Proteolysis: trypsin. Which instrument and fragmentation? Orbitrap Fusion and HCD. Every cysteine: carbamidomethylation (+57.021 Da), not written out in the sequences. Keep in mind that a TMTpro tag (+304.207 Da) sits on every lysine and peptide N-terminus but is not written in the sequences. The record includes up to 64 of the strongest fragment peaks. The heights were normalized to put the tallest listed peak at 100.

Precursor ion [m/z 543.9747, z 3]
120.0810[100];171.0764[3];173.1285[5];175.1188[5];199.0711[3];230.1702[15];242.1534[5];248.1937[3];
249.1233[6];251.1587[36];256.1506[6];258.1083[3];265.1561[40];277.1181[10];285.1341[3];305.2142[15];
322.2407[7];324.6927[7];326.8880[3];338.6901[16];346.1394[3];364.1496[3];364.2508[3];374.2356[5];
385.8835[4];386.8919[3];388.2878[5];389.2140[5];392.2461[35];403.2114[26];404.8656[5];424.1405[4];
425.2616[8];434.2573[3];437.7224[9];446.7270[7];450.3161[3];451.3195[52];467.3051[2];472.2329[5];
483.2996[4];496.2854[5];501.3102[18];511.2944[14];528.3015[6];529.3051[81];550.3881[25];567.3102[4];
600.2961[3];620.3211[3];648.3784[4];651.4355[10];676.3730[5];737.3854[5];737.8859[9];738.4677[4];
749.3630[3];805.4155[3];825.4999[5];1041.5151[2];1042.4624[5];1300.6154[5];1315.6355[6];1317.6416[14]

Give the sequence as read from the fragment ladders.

The precursor m/z of 543.9747 at charge 3+ translates to a neutral mass of 1628.902 Da.

y series | from C-terminus | start H2O + H+ (19.018):
y1 451.3195: +432.3017 = K(+304.21)
y2 550.3881: +99.0686 = V
y3 651.4355: +101.0474 = T
y4 738.4677: +87.0322 = S
y5 825.4999: +87.0322 = S
Going from the last y ion to the whole peptide (MH+): 804.41 = a gap (residues unknown)

For the b series, read from the N-terminus and start from a proton (1.007):
b1 392.2461: +391.2388 = S with the terminal +304.21
b2 529.3051: +137.0590 = H
b3 676.3730: +147.0679 = F
b4 805.4155: +129.0425 = E

Matched peptide: SHFESSTVK. Calculated mass: 1628.902 Da.

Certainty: very high
Peak identities: 120.0810 (imm(F)) | 249.1233 (internal FE-CO) | 256.1506 (b2-H2O(2+)) | 265.1561 (b2(2+)) | 277.1181 (internal FE) | 285.1341 (internal HF) | 305.2142 (whole tag) | 338.6901 (b3(2+)) | 346.1394 (internal FES-H2O) | 364.1496 (internal FES) | 364.2508 (a1) | 392.2461 (b1) | 403.2114 (b4(2+)) | 437.7224 (b5-H2O(2+)) | 446.7270 (b5(2+)) | 451.3195 (y1) | 501.3102 (a2) | 511.2944 (b2-H2O) | 529.3051 (b2) | 550.3881 (y2) | 648.3784 (a3) | 651.4355 (y3) | 676.3730 (b3) | 738.4677 (y4) | 805.4155 (b4) | 825.4999 (y5)